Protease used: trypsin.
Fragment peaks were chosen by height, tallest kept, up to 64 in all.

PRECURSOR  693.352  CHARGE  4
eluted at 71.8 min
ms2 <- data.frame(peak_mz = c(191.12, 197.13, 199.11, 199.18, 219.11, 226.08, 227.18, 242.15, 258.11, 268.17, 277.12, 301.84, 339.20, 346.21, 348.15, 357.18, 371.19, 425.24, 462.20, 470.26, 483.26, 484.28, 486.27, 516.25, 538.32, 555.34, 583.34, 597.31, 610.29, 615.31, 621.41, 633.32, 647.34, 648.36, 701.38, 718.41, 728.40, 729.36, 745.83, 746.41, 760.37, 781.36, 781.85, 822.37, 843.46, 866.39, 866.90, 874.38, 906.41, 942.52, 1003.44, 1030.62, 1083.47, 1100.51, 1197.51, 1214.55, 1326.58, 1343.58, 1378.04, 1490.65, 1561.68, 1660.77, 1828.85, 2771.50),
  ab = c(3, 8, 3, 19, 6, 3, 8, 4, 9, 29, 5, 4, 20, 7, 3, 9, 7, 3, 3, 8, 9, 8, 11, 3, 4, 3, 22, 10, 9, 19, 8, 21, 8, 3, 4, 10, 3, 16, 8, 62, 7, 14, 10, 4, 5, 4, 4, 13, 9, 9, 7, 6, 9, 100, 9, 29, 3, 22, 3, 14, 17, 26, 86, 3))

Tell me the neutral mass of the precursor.
That works out to 2769.379 Da: (m/z − 1.00728) × 4.

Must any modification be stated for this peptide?
No reportable modification.

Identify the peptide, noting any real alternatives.
1. LLGAEVYPVPAVAFENPENYNHQAK | 0.99

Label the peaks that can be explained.
191.12 (internal-AF-CO) | 197.13 (internal-PV) | 199.18 (a2+) | 219.11 (internal-AF) | 227.18 (b2+) | 242.15 (internal-LGA) | 258.11 (internal-GAE) | 268.17 (internal-VPA) | 277.12 (internal-FE) | 339.20 (internal-PAVA) | 346.21 (y3+) | 348.15 (internal-AFE) | 357.18 (internal-GAEV) | 371.19 (internal-LGAE) | 462.20 (internal-AFEN) | 483.26 (y4+) | 484.28 (b5+) | 486.27 (internal-PAVAF) | 583.34 (b6+) | 597.31 (y5+) | 610.29 (y16+++) | 615.31 (internal-PAVAFE) | 718.41 (a7+) | 728.40 (b7-H2O+) | 745.83 (y12++) | 746.41 (b7+) | 760.37 (y6+) | 781.36 (y13++) | 822.37 (y14-NH3++) | 843.46 (b8+) | 906.41 (y16-NH3++) | 942.52 (b9+) | 1003.44 (y8+) | 1083.47 (y9-NH3+) | 1100.51 (y9+) | 1197.51 (y10-NH3+) | 1214.55 (y10+) | 1326.58 (y11-NH3+) | 1343.58 (y11+) | 1490.65 (y12+) | 1561.68 (y13+) | 1660.77 (y14+) | 1828.85 (y16+)

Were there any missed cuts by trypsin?
Count: 0.

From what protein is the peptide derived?
Cysteine synthase 1 (SMACR_02214, A0A8S8ZU07), residues 205 to 229.

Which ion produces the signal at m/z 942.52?
The peak at m/z 942.52 belongs to b9+, i.e. the first 9 residues (LLGAEVYPV), charge 1+.